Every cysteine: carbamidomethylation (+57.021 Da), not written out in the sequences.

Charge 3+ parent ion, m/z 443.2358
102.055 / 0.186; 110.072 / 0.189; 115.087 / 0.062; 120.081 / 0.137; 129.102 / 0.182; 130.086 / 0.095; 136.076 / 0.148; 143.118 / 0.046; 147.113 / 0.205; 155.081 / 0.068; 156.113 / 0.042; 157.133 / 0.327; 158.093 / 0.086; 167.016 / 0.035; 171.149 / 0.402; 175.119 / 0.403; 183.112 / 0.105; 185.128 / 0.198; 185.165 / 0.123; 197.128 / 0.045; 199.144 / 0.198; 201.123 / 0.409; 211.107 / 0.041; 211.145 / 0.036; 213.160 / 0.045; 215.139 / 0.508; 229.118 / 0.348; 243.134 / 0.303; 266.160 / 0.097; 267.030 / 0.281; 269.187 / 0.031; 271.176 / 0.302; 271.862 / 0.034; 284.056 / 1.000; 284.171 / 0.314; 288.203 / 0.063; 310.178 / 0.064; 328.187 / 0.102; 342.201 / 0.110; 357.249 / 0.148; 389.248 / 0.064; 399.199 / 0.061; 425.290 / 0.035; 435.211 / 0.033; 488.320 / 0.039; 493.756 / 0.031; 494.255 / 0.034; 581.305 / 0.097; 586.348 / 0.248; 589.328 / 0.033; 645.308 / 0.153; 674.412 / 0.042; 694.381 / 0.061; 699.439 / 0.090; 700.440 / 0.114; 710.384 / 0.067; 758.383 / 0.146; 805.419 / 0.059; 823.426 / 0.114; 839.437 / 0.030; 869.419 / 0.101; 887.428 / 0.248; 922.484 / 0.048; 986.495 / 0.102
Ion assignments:
mz,ion
147.113,y1
284.171,y2
399.199,y3
645.308,y5
758.383,y6
887.428,y7
986.495,y8
493.756,y8(2+)
243.134,b2
342.201,b3
129.102,y1-H2O
130.086,y1-NH3
266.160,y2-H2O
581.305,y5-CH4SO
823.426,y7-CH4SO
869.419,y7-H2O
435.211,y7-H2O(2+)
215.139,a2
310.178,int EVV-H2O
328.187,int EVV
102.055,immonium E
110.072,immonium H
494.255,y8(2+) iso1
Top candidate: IEVVEIM[+15.9949]VDHK
How sure: secure, 99%
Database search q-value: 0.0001
Protein's organism: Danio rerio
Residues whose order the peaks leave open: I1-E2, M7-V8

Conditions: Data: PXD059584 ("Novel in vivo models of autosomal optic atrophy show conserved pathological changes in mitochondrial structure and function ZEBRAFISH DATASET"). Organism of origin: Danio rerio. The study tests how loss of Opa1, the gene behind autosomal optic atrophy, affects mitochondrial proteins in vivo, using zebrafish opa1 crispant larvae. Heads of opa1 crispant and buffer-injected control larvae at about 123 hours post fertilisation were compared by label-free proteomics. The sample: material: larval heads. Protein digestion was performed with trypsin. MS/MS acquired on Q Exactive. Fragment peaks have been charge-reduced to 1+ wherever their charge could be determined.